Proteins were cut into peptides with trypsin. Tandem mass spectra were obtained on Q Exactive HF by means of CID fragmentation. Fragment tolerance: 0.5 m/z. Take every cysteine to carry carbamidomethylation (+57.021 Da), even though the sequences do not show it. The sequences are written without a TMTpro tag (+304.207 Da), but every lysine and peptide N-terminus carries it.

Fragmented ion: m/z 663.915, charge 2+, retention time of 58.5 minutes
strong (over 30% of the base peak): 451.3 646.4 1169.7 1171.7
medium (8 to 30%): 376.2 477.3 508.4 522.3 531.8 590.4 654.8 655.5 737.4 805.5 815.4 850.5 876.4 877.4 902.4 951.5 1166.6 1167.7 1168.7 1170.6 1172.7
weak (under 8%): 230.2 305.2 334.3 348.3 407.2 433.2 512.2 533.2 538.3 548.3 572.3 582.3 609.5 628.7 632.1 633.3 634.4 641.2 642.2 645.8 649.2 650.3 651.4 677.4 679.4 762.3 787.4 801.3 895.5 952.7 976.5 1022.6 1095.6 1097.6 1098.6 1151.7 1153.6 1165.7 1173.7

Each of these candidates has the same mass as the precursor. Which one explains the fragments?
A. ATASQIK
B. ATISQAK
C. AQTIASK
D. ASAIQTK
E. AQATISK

Answer: B
Number of matched b and y ions: 7 for A, 12 for B, 6 for C, 5 for D and 6 for E.

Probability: 0.99
Annotated peaks: [(451.3, "y1"), (737.4, "y4"), (654.8, "precursor-18^2+"), (951.5, "y6"), (876.4, "b6"), (590.4, "b3"), (376.2, "b1"), (477.3, "b2"), (877.4, "b6 isotope"), (850.5, "y5"), (522.3, "y2"), (805.5, "b5"), (572.3, "b3-18"), (677.4, "b4"), (952.7, "y6 isotope"), (650.3, "y3"), (433.2, "y1-18"), (348.3, "a1"), (787.4, "b5-18")]